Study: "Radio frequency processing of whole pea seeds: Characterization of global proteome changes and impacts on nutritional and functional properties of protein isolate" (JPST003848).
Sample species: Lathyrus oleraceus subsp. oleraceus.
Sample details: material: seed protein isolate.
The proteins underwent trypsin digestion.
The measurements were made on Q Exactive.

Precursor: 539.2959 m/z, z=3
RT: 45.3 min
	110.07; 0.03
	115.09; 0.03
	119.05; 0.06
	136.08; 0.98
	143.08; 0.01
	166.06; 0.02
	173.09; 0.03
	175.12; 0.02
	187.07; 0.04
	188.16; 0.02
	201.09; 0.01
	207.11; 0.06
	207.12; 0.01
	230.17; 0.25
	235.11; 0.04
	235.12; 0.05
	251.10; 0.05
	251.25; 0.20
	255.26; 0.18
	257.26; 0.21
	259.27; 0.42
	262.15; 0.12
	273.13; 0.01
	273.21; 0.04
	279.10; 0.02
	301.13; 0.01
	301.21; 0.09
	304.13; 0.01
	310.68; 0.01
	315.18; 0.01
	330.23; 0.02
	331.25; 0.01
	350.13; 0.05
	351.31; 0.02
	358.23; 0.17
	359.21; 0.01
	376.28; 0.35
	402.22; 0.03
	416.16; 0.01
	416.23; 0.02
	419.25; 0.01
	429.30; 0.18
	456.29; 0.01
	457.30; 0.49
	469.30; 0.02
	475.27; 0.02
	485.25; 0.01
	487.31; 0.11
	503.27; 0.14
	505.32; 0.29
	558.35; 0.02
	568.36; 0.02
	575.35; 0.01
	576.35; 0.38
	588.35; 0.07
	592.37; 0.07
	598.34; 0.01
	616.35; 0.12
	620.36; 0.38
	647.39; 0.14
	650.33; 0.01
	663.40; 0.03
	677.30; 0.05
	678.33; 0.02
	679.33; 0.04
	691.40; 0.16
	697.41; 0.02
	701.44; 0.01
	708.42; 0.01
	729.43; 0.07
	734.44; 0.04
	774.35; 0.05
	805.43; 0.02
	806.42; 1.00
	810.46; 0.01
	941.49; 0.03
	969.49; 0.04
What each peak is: y1 +K[+229.1629] at 376.28 | y2 +E at 505.32 | y3 +A at 576.35 | y4 +A at 647.39 | y5 +Y at 810.46 | b1 +[+229.1629]-A at 301.21 | b2 +G at 358.23 | b3 +V at 457.30 | b4 +Y at 620.36 | b5 +A at 691.40 | b6 +D at 806.42 | b7 +Y at 969.49 | y2-H2O at 487.31 | y3-H2O at 558.35 | a1 at 273.21 | a2 at 330.23 | a3 at 429.30 | a4 at 592.37 | a5 at 663.40 | a7 at 941.49 | internal AA-CO at 115.09 | internal AA at 143.08 | internal AE-CO at 173.09 | internal AD at 187.07 | internal AE at 201.09 | internal YA-CO at 207.11 | internal YA at 235.11 | internal DY-CO at 251.10 | internal DY at 279.10 | internal YAD at 350.13 | imm Y at 136.08 | whole tag at 230.17
Hits:
#1 [+229.1629]-AGVYADYAAEK[+229.1629] 99%
PTMs: a TMT 6/10/11-plex tag on the N-terminus and a TMT 6/10/11-plex tag on K11
Calculated mass: 1614.8659 Da
Share of listed intensity explained: 71%
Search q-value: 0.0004
Protein: Late embryogenesis abundant protein ECP63-like domain-containing protein (KIW84_031478, A0A9D4XRX4)
Residues: 125-135
Taxon: Pisum sativum